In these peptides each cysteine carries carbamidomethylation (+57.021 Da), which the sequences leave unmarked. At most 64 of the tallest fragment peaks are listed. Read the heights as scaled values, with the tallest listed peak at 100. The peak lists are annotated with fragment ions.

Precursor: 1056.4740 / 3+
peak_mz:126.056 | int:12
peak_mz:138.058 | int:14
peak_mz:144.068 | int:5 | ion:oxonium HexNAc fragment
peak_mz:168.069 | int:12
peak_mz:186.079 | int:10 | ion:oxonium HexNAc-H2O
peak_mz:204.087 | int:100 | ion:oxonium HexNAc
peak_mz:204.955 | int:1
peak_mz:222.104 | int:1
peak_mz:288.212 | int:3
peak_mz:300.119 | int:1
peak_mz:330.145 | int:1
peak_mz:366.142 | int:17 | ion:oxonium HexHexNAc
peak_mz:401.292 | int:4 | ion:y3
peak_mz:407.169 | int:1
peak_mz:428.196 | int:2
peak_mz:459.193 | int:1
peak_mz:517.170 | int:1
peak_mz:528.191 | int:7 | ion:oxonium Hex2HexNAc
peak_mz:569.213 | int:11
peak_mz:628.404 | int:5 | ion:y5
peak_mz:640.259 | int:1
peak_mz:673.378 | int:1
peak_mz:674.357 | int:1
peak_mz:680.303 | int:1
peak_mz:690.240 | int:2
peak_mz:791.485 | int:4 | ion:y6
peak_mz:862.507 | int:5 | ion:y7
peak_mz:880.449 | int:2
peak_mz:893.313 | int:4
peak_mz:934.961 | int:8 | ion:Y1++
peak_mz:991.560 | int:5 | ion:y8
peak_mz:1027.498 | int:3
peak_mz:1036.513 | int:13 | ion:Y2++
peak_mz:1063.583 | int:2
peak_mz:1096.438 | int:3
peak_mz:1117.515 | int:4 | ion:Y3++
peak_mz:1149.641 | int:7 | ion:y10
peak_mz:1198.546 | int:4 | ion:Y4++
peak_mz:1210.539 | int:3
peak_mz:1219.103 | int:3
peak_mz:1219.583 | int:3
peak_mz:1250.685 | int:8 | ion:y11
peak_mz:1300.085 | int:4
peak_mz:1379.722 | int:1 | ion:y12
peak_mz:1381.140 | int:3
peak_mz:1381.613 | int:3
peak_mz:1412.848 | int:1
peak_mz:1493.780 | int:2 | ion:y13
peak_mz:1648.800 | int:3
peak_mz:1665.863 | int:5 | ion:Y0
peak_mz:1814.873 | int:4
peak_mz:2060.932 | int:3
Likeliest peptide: TAN(HexNAc5Hex3)ETSAEAYNLLLR
Confidence: 90%
Mods: an N-glycan of composition HexNAc5Hex3 on N3; Chemical formula: C129H211N25O66; Monoisotopic mass: 3166.3923 Da; Mass error: +2.5 ppm; Explained intensity: 66%; Bonds covered: 9 of 14; Protein: Laminin subunit gamma-1 (Lamc1, P02468); Position in protein: 1201-1215; Taxon: Mus musculus; Precursor neutral mass: 3166.400 Da; Stretches of unproven order: T1-A2, S6-A7, N11-L12, L13-R15

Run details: The sample is from Mus musculus. Experimental condition: time: adult. Protease: trypsin. MS used: TripleTOF 5600.